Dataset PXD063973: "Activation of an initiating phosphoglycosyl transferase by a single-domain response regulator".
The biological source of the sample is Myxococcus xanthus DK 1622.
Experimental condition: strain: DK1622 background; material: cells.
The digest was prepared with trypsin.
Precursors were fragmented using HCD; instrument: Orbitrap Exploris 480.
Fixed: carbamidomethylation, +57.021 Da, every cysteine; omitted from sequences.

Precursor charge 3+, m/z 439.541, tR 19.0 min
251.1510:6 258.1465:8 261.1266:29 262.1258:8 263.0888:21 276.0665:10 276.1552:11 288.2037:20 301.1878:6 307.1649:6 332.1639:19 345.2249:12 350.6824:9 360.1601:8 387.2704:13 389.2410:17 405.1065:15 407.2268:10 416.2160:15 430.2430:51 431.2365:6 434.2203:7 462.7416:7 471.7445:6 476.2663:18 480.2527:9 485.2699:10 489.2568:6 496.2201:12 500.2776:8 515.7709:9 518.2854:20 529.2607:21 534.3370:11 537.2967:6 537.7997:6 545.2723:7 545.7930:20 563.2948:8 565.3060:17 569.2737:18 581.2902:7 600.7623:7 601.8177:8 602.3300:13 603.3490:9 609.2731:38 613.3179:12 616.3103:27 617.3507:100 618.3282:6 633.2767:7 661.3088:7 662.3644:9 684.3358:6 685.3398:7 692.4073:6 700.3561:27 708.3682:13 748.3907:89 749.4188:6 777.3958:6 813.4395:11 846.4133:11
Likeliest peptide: VCDELSHMGLR
Est. probability: 0.99
Bonds covered: 9 of 10; Measured neutral mass: 1315.601 Da; Order not fixed by the main ion series: L10-R11
Interpreted peaks:
mz,ion
609.2731,y10(2+)
700.3561,y6
529.2607,y9(2+)
288.2037,y2
476.2663,y4
405.1065,int CDE
345.2249,y3
613.3179,y5
813.4395,y7
407.2268,y7(2+)
350.6824,y6(2+)
600.7623,y10-NH3(2+)
462.7416,y8-H2O(2+)
471.7445,y8(2+)
307.1649,y5(2+)
Further peaks fit a co-eluting peptide: MMVELEK, 2+, precursor 440.22. Ions: b2 263.0888, y2 276.1552, y3 389.2410, y4 518.2854, y5 617.3507, y6 748.3907